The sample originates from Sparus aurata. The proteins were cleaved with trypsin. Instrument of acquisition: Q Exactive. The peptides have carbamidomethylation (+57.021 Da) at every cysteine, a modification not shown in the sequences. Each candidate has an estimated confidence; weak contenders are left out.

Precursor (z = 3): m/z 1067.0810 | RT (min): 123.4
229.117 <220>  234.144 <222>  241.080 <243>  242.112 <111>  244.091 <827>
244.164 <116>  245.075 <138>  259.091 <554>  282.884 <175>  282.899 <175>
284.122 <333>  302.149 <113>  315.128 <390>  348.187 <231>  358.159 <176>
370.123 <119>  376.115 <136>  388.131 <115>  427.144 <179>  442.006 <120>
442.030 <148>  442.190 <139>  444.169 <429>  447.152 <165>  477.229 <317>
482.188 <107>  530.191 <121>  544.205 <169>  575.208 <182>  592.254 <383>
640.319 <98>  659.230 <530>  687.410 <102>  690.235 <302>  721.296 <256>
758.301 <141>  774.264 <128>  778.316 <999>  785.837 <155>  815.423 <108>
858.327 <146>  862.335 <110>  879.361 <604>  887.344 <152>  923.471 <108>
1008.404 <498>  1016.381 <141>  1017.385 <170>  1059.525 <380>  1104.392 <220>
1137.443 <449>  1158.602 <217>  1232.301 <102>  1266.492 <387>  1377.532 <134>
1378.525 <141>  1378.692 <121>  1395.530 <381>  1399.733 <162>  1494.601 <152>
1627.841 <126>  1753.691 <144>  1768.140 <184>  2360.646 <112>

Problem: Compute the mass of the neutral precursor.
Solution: With 1.00728 as the proton mass, (m/z − 1.00728) × 3 = 3198.221 Da.

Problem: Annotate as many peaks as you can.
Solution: y2 234.14, y3 348.19, y4 477.23, y5 592.25, y6 721.30, y7 778.32, y8 879.36, y9 1008.40, y10 1137.44, y11 1266.49, y12 1395.53, y13 1494.60, y24²⁺ 1378.53, b2 244.09, b3 315.13, b4 444.17, b5 575.21, b6 690.24, b8 858.33, b10 1104.39, y8-NH3 862.34, y12-H2O 1377.53, b4-NH3 427.14, VE internal 229.12, EE-H2O internal 241.08, ED internal 245.08, EE internal 259.09, DPA internal 284.12, VEE internal 358.16, EEE-H2O internal 370.12, EMD internal 376.12, EEE internal 388.13, AEMD internal 447.15, PADME internal 544.21, PADMED internal 659.23

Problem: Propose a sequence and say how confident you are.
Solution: DQAEMDPADMEDVEEVEEEETGEDENSK
ID confidence: firm

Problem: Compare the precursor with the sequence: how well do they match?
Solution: The m/z should be 1067.0785 in theory, so the error is +2.4 ppm.

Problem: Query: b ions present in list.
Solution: b2, b3, b4, b5, b6, b8 and b10.